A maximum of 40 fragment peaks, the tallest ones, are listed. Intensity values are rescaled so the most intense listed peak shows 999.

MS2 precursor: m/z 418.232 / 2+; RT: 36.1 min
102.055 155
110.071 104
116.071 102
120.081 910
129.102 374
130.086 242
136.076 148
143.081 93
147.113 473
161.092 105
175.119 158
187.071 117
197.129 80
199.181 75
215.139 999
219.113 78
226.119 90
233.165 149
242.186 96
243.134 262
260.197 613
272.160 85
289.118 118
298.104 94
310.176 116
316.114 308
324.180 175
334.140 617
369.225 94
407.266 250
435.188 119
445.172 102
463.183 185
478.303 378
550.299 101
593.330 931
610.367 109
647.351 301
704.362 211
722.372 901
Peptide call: LEDAFLK (confident)
PTMs: none
Theoretical neutral mass: 834.4487 Da
Matched intensity: 77%
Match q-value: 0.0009
Source protein: Collagen alpha-1(VI) chain (COL6A1, P12109)
Organism: Homo sapiens
Measured neutral mass: 834.449 Da
Order not fixed by the main ion series: none
Peaks accounted for: 147.11: y1 +K, 260.20: y2 +L, 407.27: y3 +F, 478.30: y4 +A, 593.33: y5 +D, 722.37: y6 +E, 243.13: b2 +LE, 129.10: y1-H2O, 130.09: y1-NH3, 242.19: y2-H2O, 704.36: y6-H2O, 215.14: a2, 187.07: int. DA, 219.11: int. AF, 298.10: int. EDA-H2O, 316.11: int. EDA, 334.14: int. DAF, 463.18: int. EDAF, 102.06: immonium E, 120.08: immonium F

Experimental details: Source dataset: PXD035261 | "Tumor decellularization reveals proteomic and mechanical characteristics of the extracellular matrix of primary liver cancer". The sample under study is from Homo sapiens. Protease for the digest: trypsin. MS2 spectra: HCD, acquired on Orbitrap Fusion Lumos.